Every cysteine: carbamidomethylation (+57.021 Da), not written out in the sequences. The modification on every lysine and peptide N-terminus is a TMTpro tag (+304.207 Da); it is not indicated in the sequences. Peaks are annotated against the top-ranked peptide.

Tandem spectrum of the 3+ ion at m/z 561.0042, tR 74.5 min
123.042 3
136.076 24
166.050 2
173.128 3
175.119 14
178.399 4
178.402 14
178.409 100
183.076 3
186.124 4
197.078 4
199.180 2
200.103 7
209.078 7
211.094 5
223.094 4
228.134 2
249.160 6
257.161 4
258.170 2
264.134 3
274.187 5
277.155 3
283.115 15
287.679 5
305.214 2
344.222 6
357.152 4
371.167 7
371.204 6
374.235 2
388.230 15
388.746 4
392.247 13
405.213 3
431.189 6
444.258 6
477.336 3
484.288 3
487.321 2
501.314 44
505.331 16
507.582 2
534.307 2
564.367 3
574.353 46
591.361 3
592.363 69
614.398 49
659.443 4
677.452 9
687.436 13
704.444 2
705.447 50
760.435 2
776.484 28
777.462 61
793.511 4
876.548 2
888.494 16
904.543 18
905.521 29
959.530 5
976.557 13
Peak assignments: imm(Y) 136.076, y1 175.119, internal-AQ 200.103, internal-IN 228.134, internal-YL-CO 249.160, y2-NH3 257.161, y2 274.187, internal-YL 277.155, whole tag 305.214, y3-NH3 371.204, y3 388.230, b1 392.247, internal-QYL 405.213, a2 477.336, y4-NH3 484.288, b2-H2O 487.321, y4 501.314, b2 505.331, a3 564.367, b3-H2O 574.353, b3 592.363, y5 614.398, a4 677.452, b4-H2O 687.436, b4 705.447, y6-NH3 760.435, b5 776.484, y6 777.462, a6 876.548, y7-NH3 888.494, b6 904.543, y7 905.521, y8-NH3 959.530, y8 976.557
Peptide call: SISLAQYLINVR
Est. probability: 0.99
Modifications: only the fixed ones
Theoretical neutral mass: 1679.9895 Da
Explained intensity: 72%
Bond coverage: 11 of 11
Protein match: Poly(rC)-binding protein 2 (PCBP2, Q15366)
Precursor neutral mass: 1679.991 Da
Termini: one end was not made by the enzyme
Order not fixed by the main ion series: none

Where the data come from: The sample was sourced from Homo sapiens. Proteins were subjected to digestion with trypsin. Tandem mass spectra were obtained on Orbitrap Fusion Lumos by means of HCD fragmentation.